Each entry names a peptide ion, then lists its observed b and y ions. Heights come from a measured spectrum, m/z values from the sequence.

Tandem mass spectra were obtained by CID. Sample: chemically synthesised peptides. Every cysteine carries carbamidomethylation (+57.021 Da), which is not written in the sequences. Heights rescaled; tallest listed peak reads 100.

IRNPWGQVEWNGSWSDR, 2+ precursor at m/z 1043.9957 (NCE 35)
{"mz": 290.146, "i": 0.5} y2, {"mz": 377.178, "i": 5.6} y3, {"mz": 384.235, "i": 7.4} b3, {"mz": 481.288, "i": 3.7} b4, {"mz": 504.220, "i": 2.0} y8^2, {"mz": 563.257, "i": 4.2} y4, {"mz": 618.276, "i": 2.4} y10^2, {"mz": 650.289, "i": 10.4} y5
{"mz": 667.367, "i": 9.3} b5, {"mz": 707.311, "i": 14.6} y6, {"mz": 719.355, "i": 1.4} b12^2, {"mz": 724.389, "i": 9.1} b6, {"mz": 762.871, "i": 2.2} b13^2, {"mz": 803.855, "i": 5.2} y13^2, {"mz": 821.354, "i": 12.0} y7, {"mz": 852.382, "i": 20.7} y14^2
{"mz": 852.448, "i": 20.7} b7, {"mz": 899.426, "i": 2.5} b15^2, {"mz": 909.403, "i": 5.1} y15^2, {"mz": 951.516, "i": 17.5} b8, {"mz": 956.940, "i": 0.6} b16^2, {"mz": 987.454, "i": 15.9} y16^2, {"mz": 1007.433, "i": 100.0} y8, {"mz": 1080.558, "i": 71.4} b9
{"mz": 1136.476, "i": 28.2} y9, {"mz": 1235.544, "i": 22.1} y10, {"mz": 1266.638, "i": 12.1} b10, {"mz": 1363.603, "i": 6.4} y11, {"mz": 1380.681, "i": 20.8} b11, {"mz": 1420.624, "i": 37.1} y12, {"mz": 1437.702, "i": 6.9} b12, {"mz": 1524.734, "i": 9.7} b13
{"mz": 1606.703, "i": 7.9} y13, {"mz": 1703.756, "i": 34.8} y14, {"mz": 1710.814, "i": 5.7} b14, {"mz": 1797.846, "i": 0.9} b15, {"mz": 1817.799, "i": 14.3} y15, {"mz": 1912.873, "i": 65.7} b16

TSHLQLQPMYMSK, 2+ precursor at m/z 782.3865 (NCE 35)
{"mz": 234.145, "i": 2.4} y2, {"mz": 326.146, "i": 12.4} b3, {"mz": 340.690, "i": 0.5} b6^2, {"mz": 365.185, "i": 8.2} y3, {"mz": 378.675, "i": 0.2} y6^2, {"mz": 439.230, "i": 13.4} b4, {"mz": 453.246, "i": 0.7} b8^2, {"mz": 499.246, "i": 1.1} y8^2
{"mz": 528.249, "i": 8.6} y4, {"mz": 563.275, "i": 0.2} y9^2, {"mz": 567.289, "i": 16.9} b5, {"mz": 600.298, "i": 3.6} b10^2, {"mz": 619.817, "i": 0.8} y10^2, {"mz": 659.289, "i": 2.7} y5, {"mz": 665.818, "i": 1.9} b11^2, {"mz": 680.373, "i": 32.2} b6
{"mz": 688.347, "i": 100.0} y11^2, {"mz": 709.334, "i": 3.1} b12^2, {"mz": 731.863, "i": 9.0} y12^2, {"mz": 756.342, "i": 82.8} y6, {"mz": 808.431, "i": 40.3} b7, {"mz": 884.400, "i": 20.6} y7, {"mz": 905.484, "i": 1.3} b8, {"mz": 997.485, "i": 39.4} y8
{"mz": 1036.524, "i": 7.5} b9, {"mz": 1125.543, "i": 46.5} y9, {"mz": 1199.588, "i": 15.0} b10, {"mz": 1238.627, "i": 28.8} y10, {"mz": 1330.628, "i": 10.2} b11, {"mz": 1375.686, "i": 1.1} y11, {"mz": 1417.660, "i": 3.9} b12, {"mz": 1462.718, "i": 0.1} y12

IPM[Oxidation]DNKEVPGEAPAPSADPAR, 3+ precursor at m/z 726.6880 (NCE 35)
{"mz": 211.144, "i": 0.6} b2, {"mz": 246.156, "i": 0.6} y2, {"mz": 265.140, "i": 0.7} y5^2, {"mz": 343.209, "i": 30.4} y3, {"mz": 357.182, "i": 24.8} y7^2, {"mz": 358.176, "i": 2.9} b6^2, {"mz": 358.180, "i": 2.9} b3, {"mz": 392.701, "i": 1.7} y8^2
{"mz": 441.227, "i": 32.2} y9^2, {"mz": 458.236, "i": 4.5} y4, {"mz": 472.231, "i": 6.0} b8^2, {"mz": 473.206, "i": 5.1} b4, {"mz": 476.746, "i": 9.3} y10^2, {"mz": 520.758, "i": 2.8} b9^2, {"mz": 529.273, "i": 7.0} y5, {"mz": 541.267, "i": 11.6} y11^2
{"mz": 549.268, "i": 11.7} b10^2, {"mz": 587.249, "i": 7.1} b5, {"mz": 613.790, "i": 16.4} b11^2, {"mz": 616.305, "i": 11.3} y6, {"mz": 618.304, "i": 69.1} y13^2, {"mz": 649.308, "i": 93.8} b12^2, {"mz": 667.839, "i": 12.6} y14^2, {"mz": 697.835, "i": 9.4} b13^2
{"mz": 713.358, "i": 59.8} y7, {"mz": 715.344, "i": 28.3} b6, {"mz": 733.353, "i": 2.2} b14^2, {"mz": 784.395, "i": 12.0} y8, {"mz": 796.407, "i": 6.9} y16^2, {"mz": 825.396, "i": 2.7} b16^2, {"mz": 844.387, "i": 5.3} b7, {"mz": 853.429, "i": 11.2} y17^2
{"mz": 881.448, "i": 100.0} y9, {"mz": 918.428, "i": 28.8} b18^2, {"mz": 943.455, "i": 44.7} b8, {"mz": 952.485, "i": 20.8} y10, {"mz": 984.460, "i": 10.4} y19^2, {"mz": 1002.473, "i": 2.0} b20^2, {"mz": 1032.986, "i": 3.6} y20^2, {"mz": 1081.527, "i": 7.0} y11
{"mz": 1097.530, "i": 3.6} b10, {"mz": 1138.549, "i": 3.2} y12, {"mz": 1226.572, "i": 6.6} b11, {"mz": 1235.601, "i": 2.2} y13, {"mz": 1297.609, "i": 22.8} b12, {"mz": 1334.670, "i": 0.6} y14, {"mz": 1465.699, "i": 3.5} b14, {"mz": 1591.807, "i": 0.2} y16

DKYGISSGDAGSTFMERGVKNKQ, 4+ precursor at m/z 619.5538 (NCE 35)
{"mz": 173.108, "i": 0.1} y4^3, {"mz": 195.111, "i": 0.1} y3^2, {"mz": 204.100, "i": 0.2} b3^2, {"mz": 206.131, "i": 0.1} y5^3, {"mz": 225.138, "i": 0.2} y6^3, {"mz": 244.129, "i": 4.9} b2, {"mz": 259.158, "i": 0.4} y4^2, {"mz": 275.171, "i": 0.8} y2
{"mz": 277.172, "i": 0.2} y7^3, {"mz": 289.153, "i": 0.4} b5^2, {"mz": 320.186, "i": 0.2} y8^3, {"mz": 337.203, "i": 0.4} y6^2, {"mz": 363.866, "i": 0.5} y9^3, {"mz": 376.185, "i": 0.5} b7^2, {"mz": 389.214, "i": 1.9} y3, {"mz": 404.695, "i": 0.5} b8^2
{"mz": 407.193, "i": 2.8} b3, {"mz": 412.889, "i": 0.6} y10^3, {"mz": 415.254, "i": 1.7} y7^2, {"mz": 446.571, "i": 1.7} y11^3, {"mz": 462.209, "i": 2.5} b9^2, {"mz": 464.214, "i": 2.3} b4, {"mz": 475.582, "i": 4.6} y12^3, {"mz": 479.775, "i": 1.1} y8^2
{"mz": 494.589, "i": 3.4} y13^3, {"mz": 497.727, "i": 2.4} b10^2, {"mz": 517.309, "i": 2.0} y4, {"mz": 518.268, "i": 9.9} y14^3, {"mz": 526.238, "i": 1.9} b11^2, {"mz": 545.295, "i": 4.4} y9^2, {"mz": 556.611, "i": 4.3} y15^3, {"mz": 569.754, "i": 2.7} b12^2
{"mz": 577.298, "i": 10.3} b5, {"mz": 601.605, "i": 10.2} b17^3, {"mz": 604.628, "i": 9.0} y17^3, {"mz": 620.278, "i": 0.2} b13^2, {"mz": 633.639, "i": 7.5} y18^3, {"mz": 664.330, "i": 4.4} b6, {"mz": 669.353, "i": 11.6} y11^2, {"mz": 671.334, "i": 3.5} y19^3
{"mz": 673.399, "i": 11.8} y6, {"mz": 690.341, "i": 6.7} y20^3, {"mz": 693.812, "i": 2.0} b14^2, {"mz": 696.334, "i": 3.5} b20^3, {"mz": 712.869, "i": 6.9} y12^2, {"mz": 741.380, "i": 41.3} y13^2, {"mz": 744.695, "i": 22.2} y21^3, {"mz": 751.362, "i": 4.3} b7
{"mz": 759.332, "i": 2.9} b15^2, {"mz": 776.899, "i": 100.0} y14^2, {"mz": 777.046, "i": 100.0} b22^3, {"mz": 787.394, "i": 2.0} y22^3, {"mz": 808.384, "i": 12.8} b8, {"mz": 823.854, "i": 1.6} b16^2, {"mz": 829.500, "i": 1.2} y7, {"mz": 834.412, "i": 7.9} y15^2
{"mz": 862.923, "i": 9.7} y16^2, {"mz": 906.439, "i": 5.4} y17^2, {"mz": 923.411, "i": 5.1} b9, {"mz": 930.415, "i": 0.4} b18^2, {"mz": 949.955, "i": 7.8} y18^2, {"mz": 958.543, "i": 1.1} y8, {"mz": 994.448, "i": 1.6} b10, {"mz": 1006.497, "i": 0.6} y19^2
{"mz": 1035.008, "i": 0.5} y20^2, {"mz": 1043.997, "i": 0.5} b20^2, {"mz": 1051.469, "i": 0.5} b11, {"mz": 1089.583, "i": 0.1} y9, {"mz": 1116.539, "i": 0.1} y21^2, {"mz": 1138.501, "i": 0.2} b12, {"mz": 1180.587, "i": 0.1} y22^2, {"mz": 1236.652, "i": 0.1} y10
{"mz": 1239.549, "i": 0.1} b13, {"mz": 1337.699, "i": 0.1} y11, {"mz": 1481.753, "i": 0.1} y13

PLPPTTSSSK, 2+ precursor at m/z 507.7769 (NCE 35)
{"mz": 211.144, "i": 16.1} b2, {"mz": 234.145, "i": 0.2} y2, {"mz": 305.656, "i": 0.1} y6^2, {"mz": 308.197, "i": 0.6} b3, {"mz": 321.177, "i": 0.1} y3, {"mz": 354.182, "i": 0.2} y7^2, {"mz": 402.709, "i": 100.0} y8^2, {"mz": 405.250, "i": 0.1} b4
{"mz": 408.209, "i": 0.1} y4, {"mz": 459.251, "i": 0.8} y9^2, {"mz": 607.345, "i": 0.1} b6, {"mz": 610.304, "i": 0.2} y6, {"mz": 694.377, "i": 0.1} b7, {"mz": 707.357, "i": 3.1} y7, {"mz": 781.409, "i": 0.1} b8, {"mz": 804.410, "i": 65.2} y8
{"mz": 868.441, "i": 0.3} b9, {"mz": 917.494, "i": 0.7} y9

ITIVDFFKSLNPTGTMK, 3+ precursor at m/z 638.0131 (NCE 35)
{"mz": 190.104, "i": 0.1} y3^2, {"mz": 215.139, "i": 5.8} b2, {"mz": 269.139, "i": 0.3} y5^2, {"mz": 278.153, "i": 0.2} y2, {"mz": 317.665, "i": 2.1} y6^2, {"mz": 328.223, "i": 2.6} b3, {"mz": 374.687, "i": 1.2} y7^2, {"mz": 379.201, "i": 1.1} y3
{"mz": 427.292, "i": 4.2} b4, {"mz": 431.229, "i": 0.6} y8^2, {"mz": 436.222, "i": 1.1} y4, {"mz": 526.295, "i": 1.0} b9^2, {"mz": 537.270, "i": 1.0} y5, {"mz": 542.318, "i": 4.2} b5, {"mz": 582.837, "i": 1.4} b10^2, {"mz": 612.326, "i": 7.3} y11^2
{"mz": 634.323, "i": 0.1} y6, {"mz": 685.860, "i": 11.7} y12^2, {"mz": 688.385, "i": 4.1} b12^2, {"mz": 689.387, "i": 2.3} b6, {"mz": 738.909, "i": 0.6} b13^2, {"mz": 743.374, "i": 50.6} y13^2, {"mz": 748.366, "i": 8.9} y7, {"mz": 767.419, "i": 0.3} b14^2
{"mz": 792.908, "i": 58.0} y14^2, {"mz": 836.455, "i": 2.2} b7, {"mz": 849.450, "i": 100.0} y15^2, {"mz": 861.450, "i": 0.7} y8, {"mz": 899.974, "i": 18.1} y16^2, {"mz": 948.482, "i": 2.2} y9, {"mz": 964.550, "i": 0.5} b8, {"mz": 1051.582, "i": 1.5} b9
{"mz": 1076.577, "i": 0.2} y10, {"mz": 1164.666, "i": 0.6} b10, {"mz": 1223.645, "i": 0.1} y11, {"mz": 1278.709, "i": 0.5} b11